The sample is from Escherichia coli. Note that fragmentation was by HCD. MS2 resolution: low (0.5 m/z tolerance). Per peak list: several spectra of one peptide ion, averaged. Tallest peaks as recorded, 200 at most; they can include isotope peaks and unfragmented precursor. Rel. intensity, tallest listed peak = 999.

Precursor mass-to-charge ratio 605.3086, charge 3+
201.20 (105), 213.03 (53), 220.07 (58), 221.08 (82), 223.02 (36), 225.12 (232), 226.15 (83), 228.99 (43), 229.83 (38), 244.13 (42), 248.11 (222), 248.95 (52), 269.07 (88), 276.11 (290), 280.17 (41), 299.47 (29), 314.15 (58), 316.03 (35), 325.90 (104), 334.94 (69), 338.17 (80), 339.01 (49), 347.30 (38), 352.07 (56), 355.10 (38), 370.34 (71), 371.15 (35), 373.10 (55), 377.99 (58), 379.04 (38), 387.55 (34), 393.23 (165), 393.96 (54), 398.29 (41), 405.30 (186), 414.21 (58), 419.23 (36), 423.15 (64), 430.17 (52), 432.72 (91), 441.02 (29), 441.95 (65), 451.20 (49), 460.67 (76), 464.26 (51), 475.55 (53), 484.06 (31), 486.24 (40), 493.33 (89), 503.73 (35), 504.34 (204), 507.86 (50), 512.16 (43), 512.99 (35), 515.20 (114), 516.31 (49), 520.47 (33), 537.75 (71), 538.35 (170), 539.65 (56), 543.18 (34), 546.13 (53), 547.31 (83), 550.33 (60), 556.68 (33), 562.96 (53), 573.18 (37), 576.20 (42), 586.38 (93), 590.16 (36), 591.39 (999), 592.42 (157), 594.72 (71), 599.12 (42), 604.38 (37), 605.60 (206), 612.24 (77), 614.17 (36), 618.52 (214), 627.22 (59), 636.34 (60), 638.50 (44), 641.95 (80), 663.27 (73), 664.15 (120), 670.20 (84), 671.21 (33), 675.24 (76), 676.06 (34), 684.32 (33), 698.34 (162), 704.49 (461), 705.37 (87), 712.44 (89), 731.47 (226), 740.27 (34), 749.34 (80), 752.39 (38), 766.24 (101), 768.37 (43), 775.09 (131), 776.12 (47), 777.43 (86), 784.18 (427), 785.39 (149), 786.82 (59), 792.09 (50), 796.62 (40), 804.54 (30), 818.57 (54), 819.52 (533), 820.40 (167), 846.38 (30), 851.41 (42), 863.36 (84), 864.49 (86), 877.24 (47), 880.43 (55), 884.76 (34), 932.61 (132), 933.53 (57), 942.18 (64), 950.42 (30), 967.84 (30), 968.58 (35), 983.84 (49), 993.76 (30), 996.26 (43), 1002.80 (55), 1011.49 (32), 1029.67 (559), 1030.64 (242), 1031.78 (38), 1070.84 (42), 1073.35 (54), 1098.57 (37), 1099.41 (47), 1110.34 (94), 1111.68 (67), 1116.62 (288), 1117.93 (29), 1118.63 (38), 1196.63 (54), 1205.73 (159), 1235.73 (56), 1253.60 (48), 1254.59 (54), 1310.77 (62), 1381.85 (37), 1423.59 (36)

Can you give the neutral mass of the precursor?
1812.904 Da = 3 × (m/z − 1.00728).

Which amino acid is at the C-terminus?
R, that is, arginine.

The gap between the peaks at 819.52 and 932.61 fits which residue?
The gap is 113.09, which matches leucine or isoleucine (L/I), residue mass 113.08.

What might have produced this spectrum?
SC[Carbamidomethyl]SLLHSPIDLSVETR
Confidence in the match: 0.99

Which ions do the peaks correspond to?
248.11	b2
276.11	y2
393.23	b7++
405.30	y3
432.72	b8-H2O++
504.34	y4
515.20	y9++
591.39	y5
592.42	y5 M+1
618.52	y11-H2O++
698.34	b6
704.49	y6
731.47	y13-H2O++
775.09	y14-H2O++
784.18	y14++
819.52	y7
932.61	y8
933.53	y8 M+1
1029.67	y9
1030.64	y9 M+1
1116.62	y10
1310.77	b12